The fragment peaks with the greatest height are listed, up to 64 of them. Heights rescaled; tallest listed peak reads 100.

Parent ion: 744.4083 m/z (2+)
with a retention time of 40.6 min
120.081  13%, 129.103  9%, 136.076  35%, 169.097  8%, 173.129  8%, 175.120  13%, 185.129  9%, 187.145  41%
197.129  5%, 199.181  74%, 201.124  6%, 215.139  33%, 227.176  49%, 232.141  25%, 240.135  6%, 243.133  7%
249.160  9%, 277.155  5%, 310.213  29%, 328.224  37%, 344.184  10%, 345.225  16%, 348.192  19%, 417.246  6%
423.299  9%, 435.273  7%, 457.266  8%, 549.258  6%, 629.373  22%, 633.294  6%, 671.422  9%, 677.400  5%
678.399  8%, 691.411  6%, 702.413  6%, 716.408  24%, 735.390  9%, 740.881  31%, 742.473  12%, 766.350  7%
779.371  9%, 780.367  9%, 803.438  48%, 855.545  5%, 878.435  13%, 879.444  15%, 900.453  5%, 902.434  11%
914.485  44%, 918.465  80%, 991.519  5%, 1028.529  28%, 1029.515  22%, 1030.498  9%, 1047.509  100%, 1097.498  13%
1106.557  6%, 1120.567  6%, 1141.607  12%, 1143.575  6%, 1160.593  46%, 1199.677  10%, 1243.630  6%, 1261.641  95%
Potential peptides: {"IITLEDSSGNLLGR": "high, 99%"}
Molecular formula: C63H110N18O23
Calculated monoisotopic mass: 1486.7991 Da
Cleavages seen: 11 of 13
Protein: Cellular tumor antigen p53 (TP53, P04637)
Residues whose order the peaks leave open: G9-N10
Annotated peaks: 175.120 = y1; 187.145 = int. IT-CO; 197.129 = int. IT-H2O; 199.181 = a2; 215.139 = int. IT; 227.176 = b2; 232.141 = y2; 243.133 = int. LE; 310.213 = b3-H2O; 328.224 = b3; 344.184 = int. TLE; 345.225 = y3; 423.299 = b4-H2O; 457.266 = int. ITLE; 629.373 = y6; 716.408 = y7; 803.438 = y8; 900.453 = y9-H2O; 918.465 = y9; 1030.498 = b10; 1047.509 = y10; 1160.593 = y11; 1243.630 = y12-H2O; 1261.641 = y12

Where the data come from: In terms of species, the sample is from Homo sapiens. These are HCD spectra.